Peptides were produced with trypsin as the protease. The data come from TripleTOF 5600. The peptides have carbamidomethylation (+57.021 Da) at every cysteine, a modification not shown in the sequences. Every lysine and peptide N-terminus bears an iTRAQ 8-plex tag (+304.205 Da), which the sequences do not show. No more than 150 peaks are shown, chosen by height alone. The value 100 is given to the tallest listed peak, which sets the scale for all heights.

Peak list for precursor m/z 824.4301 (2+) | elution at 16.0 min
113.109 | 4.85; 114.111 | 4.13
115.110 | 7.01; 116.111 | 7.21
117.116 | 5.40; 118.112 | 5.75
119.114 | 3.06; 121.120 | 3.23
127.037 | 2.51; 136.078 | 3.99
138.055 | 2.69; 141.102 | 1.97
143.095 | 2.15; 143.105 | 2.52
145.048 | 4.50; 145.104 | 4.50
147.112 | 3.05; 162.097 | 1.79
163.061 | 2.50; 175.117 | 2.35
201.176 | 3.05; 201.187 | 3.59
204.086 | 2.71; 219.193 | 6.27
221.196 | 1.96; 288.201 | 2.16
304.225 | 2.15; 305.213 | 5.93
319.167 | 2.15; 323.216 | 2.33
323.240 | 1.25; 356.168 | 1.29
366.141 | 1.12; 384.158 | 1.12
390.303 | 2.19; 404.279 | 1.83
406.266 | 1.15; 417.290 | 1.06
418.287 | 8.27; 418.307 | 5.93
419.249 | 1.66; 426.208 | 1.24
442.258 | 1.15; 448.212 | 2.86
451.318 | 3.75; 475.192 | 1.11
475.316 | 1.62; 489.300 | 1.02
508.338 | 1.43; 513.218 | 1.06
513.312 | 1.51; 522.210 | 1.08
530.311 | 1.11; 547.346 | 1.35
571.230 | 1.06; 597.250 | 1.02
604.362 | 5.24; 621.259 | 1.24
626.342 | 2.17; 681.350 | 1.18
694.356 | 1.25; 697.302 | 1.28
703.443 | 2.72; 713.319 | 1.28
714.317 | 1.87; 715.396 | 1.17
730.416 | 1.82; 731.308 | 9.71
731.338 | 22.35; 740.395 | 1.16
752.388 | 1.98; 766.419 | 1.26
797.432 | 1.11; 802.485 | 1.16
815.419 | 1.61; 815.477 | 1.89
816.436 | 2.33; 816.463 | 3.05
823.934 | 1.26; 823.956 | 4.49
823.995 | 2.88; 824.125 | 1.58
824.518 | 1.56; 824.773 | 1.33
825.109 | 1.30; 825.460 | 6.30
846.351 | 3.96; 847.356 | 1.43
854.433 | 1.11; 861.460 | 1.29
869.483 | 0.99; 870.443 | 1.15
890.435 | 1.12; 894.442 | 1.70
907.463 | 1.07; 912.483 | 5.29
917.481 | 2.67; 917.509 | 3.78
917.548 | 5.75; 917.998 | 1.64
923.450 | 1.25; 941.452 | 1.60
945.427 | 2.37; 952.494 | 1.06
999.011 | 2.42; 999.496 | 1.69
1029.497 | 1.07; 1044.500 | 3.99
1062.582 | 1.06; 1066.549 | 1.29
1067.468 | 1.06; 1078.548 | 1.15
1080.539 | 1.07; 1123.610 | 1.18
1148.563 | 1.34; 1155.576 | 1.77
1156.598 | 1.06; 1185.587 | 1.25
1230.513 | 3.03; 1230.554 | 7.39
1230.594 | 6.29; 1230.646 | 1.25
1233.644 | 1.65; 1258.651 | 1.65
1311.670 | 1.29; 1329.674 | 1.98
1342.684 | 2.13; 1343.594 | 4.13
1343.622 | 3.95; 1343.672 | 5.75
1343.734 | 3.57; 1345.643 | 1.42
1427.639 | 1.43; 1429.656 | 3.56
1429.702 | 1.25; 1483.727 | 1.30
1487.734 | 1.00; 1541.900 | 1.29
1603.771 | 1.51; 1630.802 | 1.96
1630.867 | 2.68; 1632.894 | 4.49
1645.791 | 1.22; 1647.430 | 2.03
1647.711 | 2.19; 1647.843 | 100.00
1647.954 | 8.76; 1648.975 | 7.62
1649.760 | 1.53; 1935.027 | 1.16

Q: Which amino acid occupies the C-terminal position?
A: Arginine, symbol R.

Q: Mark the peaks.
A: 175.117 [y1]; 319.167 [y3]; 448.212 [y4]; 731.338 [y7]; 846.351 [y8]; 945.427 [y9]; 1044.500 [y10]; 1230.554 [y12]; 418.287 [b1]; 475.316 [b2]; 604.362 [b3]; 703.443 [b4]; 802.485 [b5]; 917.509 [b6]; 1329.674 [b10]; 713.319 [y7-H2O]; 714.317 [y7-NH3]; 1311.670 [b10-H2O]; 390.303 [a1]; 815.419 [p-H2O^2+]; 1647.843 [p]; 305.213 [whole tag]; 113.109 [tag reporter]; 114.111 [tag reporter]; 115.110 [tag reporter]; 116.111 [tag reporter]; 117.116 [tag reporter]; 118.112 [tag reporter]; 119.114 [tag reporter]; 121.120 [tag reporter]; 847.356 [y8 isotope]

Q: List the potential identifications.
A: IGEVVDGPEESGR
Reliability: almost certain, 99%

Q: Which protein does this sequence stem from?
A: Phospholipase A-2-activating protein (Ahy_B03g068150, A0A445A8S8), residues 429 to 441.

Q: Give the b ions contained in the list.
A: b1, b2, b3, b4, b5, b6 and b10.

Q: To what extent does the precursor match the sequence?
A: Since the calculated m/z is 824.4282, the error works out to +2.3 ppm.